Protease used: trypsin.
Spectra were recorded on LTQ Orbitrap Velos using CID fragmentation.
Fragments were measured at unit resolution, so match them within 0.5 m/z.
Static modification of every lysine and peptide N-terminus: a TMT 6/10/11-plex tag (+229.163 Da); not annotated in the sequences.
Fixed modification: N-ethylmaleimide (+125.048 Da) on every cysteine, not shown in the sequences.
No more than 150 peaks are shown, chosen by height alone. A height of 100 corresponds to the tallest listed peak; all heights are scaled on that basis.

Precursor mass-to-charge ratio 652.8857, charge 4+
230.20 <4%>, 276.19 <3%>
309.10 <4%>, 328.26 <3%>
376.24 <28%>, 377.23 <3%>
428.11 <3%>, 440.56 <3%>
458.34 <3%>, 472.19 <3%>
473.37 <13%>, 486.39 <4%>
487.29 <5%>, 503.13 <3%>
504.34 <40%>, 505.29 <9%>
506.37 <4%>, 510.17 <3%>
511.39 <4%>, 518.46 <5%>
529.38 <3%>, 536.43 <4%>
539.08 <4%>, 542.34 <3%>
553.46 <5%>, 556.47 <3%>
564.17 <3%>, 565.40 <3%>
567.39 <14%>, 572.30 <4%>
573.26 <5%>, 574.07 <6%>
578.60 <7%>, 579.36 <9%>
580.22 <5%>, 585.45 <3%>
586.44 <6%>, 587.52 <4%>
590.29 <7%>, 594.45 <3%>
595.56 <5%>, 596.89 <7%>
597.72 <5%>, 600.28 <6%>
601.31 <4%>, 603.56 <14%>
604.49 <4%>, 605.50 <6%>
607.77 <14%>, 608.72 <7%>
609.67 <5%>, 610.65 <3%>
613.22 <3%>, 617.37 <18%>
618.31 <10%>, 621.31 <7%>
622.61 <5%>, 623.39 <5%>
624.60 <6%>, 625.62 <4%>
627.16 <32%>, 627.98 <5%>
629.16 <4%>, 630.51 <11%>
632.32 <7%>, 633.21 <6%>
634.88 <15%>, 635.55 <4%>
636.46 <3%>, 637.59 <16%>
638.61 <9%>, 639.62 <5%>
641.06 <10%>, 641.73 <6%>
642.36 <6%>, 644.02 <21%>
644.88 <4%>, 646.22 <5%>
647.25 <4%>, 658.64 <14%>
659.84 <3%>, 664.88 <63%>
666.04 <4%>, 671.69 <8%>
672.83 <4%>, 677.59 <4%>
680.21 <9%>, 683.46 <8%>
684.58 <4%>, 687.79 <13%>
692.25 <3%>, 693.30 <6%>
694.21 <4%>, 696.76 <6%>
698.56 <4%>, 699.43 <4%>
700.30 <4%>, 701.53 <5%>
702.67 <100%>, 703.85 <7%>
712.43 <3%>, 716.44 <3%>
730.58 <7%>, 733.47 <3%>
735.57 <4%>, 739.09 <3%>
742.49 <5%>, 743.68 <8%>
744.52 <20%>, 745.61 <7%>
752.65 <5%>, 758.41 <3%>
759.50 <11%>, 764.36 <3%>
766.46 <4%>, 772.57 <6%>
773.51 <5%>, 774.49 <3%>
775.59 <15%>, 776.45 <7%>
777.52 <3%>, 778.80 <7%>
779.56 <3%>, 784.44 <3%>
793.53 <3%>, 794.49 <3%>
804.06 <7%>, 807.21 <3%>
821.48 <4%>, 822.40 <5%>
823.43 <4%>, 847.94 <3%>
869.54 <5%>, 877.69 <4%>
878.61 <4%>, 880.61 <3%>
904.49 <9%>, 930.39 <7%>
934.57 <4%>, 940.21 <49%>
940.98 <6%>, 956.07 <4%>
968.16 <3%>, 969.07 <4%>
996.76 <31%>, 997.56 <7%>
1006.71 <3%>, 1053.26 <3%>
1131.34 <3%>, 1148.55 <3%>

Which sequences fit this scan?
KWSIENVSFGSGGALLQK
Posterior probability: 99%
Other possibilities: none found

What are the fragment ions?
{"940.21": "b14++", "504.34": "y2", "996.76": "b15++", "376.24": "y1", "617.37": "y3", "775.59": "b9++", "658.64": "b7++", "904.49": "b13++", "505.29": "y2 M+1", "377.23": "y1 M+1"}

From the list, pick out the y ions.
y1, y2 and y3.